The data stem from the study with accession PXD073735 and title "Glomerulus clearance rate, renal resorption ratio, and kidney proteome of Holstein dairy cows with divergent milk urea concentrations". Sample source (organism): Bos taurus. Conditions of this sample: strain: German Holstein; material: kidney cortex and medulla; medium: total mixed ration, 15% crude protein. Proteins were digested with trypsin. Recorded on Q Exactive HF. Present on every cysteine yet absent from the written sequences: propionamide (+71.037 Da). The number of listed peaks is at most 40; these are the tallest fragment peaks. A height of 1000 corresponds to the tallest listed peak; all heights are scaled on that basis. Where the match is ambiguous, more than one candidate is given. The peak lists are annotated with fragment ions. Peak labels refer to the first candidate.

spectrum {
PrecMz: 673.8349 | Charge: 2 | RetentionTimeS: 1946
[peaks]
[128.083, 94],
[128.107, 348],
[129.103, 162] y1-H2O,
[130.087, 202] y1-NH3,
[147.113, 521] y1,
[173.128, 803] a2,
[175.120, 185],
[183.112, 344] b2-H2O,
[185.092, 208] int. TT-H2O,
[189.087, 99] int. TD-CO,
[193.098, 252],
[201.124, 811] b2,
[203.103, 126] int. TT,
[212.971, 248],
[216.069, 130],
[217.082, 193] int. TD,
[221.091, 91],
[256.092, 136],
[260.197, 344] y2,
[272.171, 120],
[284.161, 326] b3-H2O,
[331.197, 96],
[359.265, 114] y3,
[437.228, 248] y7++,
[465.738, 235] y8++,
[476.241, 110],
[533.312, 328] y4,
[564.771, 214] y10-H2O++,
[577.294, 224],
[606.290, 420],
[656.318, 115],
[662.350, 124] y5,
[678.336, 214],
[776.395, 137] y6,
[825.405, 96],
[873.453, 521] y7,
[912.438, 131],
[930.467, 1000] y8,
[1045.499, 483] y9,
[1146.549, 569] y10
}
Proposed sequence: VTTDGPNECVLK
ID confidence: 0.99
Other contenders: none
Molecular formula: C56H95N15O21S
Mass error: +0.4 ppm
Bonds covered: 10 of 11
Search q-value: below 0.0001
From protein: Hydroxylysine kinase (HYKK, A5PJU6)
Protein positions: 57-68
Organism: Bos taurus
Measured neutral mass: 1345.655 Da
Residues the ladder does not order: V1-T2